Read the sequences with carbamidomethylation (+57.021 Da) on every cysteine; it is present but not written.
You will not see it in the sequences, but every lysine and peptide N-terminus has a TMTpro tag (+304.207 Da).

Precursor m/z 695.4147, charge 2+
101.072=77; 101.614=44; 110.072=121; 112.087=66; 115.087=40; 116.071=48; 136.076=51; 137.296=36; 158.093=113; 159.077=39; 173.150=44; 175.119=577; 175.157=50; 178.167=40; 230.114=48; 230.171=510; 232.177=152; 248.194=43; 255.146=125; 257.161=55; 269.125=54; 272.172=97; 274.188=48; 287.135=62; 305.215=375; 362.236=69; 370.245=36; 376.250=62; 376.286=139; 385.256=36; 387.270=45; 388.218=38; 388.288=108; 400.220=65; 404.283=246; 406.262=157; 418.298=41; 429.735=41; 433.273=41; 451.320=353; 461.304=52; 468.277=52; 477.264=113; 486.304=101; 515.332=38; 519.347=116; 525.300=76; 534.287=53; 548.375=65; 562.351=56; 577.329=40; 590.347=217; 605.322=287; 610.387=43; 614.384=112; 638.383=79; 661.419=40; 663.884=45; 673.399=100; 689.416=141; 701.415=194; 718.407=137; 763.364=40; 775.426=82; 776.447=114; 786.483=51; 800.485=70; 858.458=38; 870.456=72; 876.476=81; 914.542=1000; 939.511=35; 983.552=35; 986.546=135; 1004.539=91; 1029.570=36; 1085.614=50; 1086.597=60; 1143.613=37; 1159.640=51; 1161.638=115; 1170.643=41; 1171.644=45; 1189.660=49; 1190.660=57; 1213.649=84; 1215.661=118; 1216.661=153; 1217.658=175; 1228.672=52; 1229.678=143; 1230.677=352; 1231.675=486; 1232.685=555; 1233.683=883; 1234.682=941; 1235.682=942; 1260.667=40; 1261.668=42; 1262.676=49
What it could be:
- VGEVSYK - 90%
Modified residues: only the fixed ones
Chemical formula: C51[13C]14H106N10[15N]4O18
Calculated mass: 1388.8161 Da
Precursor mass error: -0.9 ppm
Share of listed intensity explained: 17%
Bonds covered: 6 of 6
Order not shown by the fragments: none
Identified fragments: 451.32 y_1; 614.38 y_2; 701.42 y_3; 800.49 y_4; 986.55 y_6; 404.28 b_1; 461.30 b_2; 590.35 b_3; 689.42 b_4; 776.45 b_5; 939.51 b_6; 376.29 a_1; 562.35 a_3; 661.42 a_4; 136.08 imm(Y); 305.22 intact tag

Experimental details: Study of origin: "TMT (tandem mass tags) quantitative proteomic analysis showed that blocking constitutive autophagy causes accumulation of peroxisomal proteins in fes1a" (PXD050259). Sample from Arabidopsis thaliana. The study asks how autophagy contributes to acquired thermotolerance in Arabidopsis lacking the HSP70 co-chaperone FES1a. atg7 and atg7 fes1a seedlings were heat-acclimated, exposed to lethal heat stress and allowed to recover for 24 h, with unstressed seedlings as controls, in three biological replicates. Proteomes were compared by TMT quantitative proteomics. The sample: material: seedlings; medium: MS solid medium. The protease here was trypsin. Mass spectrometer Q Exactive HF, fragmentation HCD.